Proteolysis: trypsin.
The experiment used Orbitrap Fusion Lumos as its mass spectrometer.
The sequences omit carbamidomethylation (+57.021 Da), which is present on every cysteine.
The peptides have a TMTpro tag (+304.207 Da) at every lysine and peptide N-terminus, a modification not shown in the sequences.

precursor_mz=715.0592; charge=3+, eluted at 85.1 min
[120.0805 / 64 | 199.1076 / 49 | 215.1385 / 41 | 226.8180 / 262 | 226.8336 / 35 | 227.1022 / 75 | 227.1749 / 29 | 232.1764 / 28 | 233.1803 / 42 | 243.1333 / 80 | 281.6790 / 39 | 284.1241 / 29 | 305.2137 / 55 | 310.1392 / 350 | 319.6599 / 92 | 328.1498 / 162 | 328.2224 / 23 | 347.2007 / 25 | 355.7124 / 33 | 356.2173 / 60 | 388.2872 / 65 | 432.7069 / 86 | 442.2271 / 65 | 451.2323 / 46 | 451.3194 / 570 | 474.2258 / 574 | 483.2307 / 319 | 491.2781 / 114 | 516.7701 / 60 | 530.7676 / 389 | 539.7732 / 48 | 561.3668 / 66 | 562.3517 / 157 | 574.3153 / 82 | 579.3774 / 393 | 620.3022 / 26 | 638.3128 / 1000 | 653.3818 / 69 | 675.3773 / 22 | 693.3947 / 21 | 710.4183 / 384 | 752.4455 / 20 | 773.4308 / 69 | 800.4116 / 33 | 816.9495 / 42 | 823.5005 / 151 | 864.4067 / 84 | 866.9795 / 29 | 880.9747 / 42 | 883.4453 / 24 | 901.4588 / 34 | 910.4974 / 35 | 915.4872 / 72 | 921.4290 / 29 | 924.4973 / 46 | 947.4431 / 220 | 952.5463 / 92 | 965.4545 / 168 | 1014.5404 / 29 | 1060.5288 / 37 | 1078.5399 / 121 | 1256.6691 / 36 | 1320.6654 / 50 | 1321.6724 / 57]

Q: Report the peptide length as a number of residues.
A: A total of 13 residues.

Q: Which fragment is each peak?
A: 451.32 is y1; 579.38 is y2; 710.42 is y3; 355.71 is y3++; 823.50 is y4; 952.55 is y5; 491.28 is b2; 638.31 is b3; 864.41 is b5; 965.45 is b6; 1078.54 is b7; 1320.67 is b9; 561.37 is y2-H2O; 562.35 is y2-NH3; 281.68 is y2-NH3++; 693.39 is y3-NH3; 347.20 is y3-NH3++; 574.32 is b3-CH4SO; 620.30 is b3-H2O; 800.41 is b5-CH4SO; 901.46 is b6-CH4SO; 947.44 is b6-H2O; 1014.54 is b7-CH4SO; 1060.53 is b7-H2O; 1256.67 is b9-CH4SO; 199.11 is int. PE-CO; 215.14 is int. TL; 227.10 is int. PE; 227.17 is int. LL; 243.13 is int. LE; 310.14 is int. PET-H2O; 328.15 is int. PET; 328.22 is int. TLL; 356.22 is int. LLE; 305.21 is tag ion; 1321.67 is b9 M+1

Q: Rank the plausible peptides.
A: GEM[Oxidation]PETLLEIMQK - near certain

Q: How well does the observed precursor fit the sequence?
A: That is an error of -0.2 ppm, since the calculated m/z is 715.0593.

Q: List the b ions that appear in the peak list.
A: b2, b3, b5, b6, b7 and b9.

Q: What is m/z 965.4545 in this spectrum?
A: It is b6 at m/z 965.4545: the first 6 residues (GEMPET), charge 1+.

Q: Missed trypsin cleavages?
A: No.